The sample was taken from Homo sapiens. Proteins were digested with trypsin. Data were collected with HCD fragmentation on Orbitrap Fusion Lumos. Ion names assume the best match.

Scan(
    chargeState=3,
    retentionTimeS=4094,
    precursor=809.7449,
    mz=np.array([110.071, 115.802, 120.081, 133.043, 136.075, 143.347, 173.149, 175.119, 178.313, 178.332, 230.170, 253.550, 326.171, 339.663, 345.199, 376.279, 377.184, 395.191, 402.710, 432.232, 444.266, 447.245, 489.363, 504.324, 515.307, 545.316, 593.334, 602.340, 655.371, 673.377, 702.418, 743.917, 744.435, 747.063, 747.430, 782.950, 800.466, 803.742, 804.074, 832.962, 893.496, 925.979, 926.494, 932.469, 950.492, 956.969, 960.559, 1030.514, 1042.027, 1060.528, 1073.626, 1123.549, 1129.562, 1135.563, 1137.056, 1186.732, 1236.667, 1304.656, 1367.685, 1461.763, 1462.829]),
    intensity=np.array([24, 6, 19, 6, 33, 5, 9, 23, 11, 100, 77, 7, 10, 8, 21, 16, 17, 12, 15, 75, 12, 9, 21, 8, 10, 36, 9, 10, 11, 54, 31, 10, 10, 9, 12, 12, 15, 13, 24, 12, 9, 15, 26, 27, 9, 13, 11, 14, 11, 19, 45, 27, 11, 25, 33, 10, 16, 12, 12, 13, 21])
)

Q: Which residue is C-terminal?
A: Arginine, symbol R.

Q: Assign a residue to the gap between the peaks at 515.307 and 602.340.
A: Gap: 87.033 | Match: serine (S) | Residue mass: 87.032

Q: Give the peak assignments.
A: [(230.170, "cleaved tag"), (673.377, "b5"), (932.469, "b7"), (804.074, "parent-NH3³⁺"), (175.119, "y1"), (345.199, "b1"), (1060.528, "b8"), (1236.667, "y8"), (956.969, "y14²⁺"), (803.742, "parent-H2O³⁺"), (1367.685, "y9"), (444.266, "b2"), (1304.656, "b10"), (655.371, "b5-H2O"), (1042.027, "y16²⁺"), (515.307, "b3"), (602.340, "b4"), (893.496, "y5"), (447.245, "y5²⁺"), (133.043, "C(cam) immonium")]

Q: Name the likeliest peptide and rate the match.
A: [+229.1629]-DVASAMQQMLTESC[+57.0215]K[+229.1629]NR
Probability: 99%

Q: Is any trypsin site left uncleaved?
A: 1 missed: after K15.

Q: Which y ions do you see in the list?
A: y1, y5, y8, y9, y14 and y16.

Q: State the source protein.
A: E3 ubiquitin-protein ligase LRSAM1 (LRSAM1, Q6UWE0), residues 384 to 400.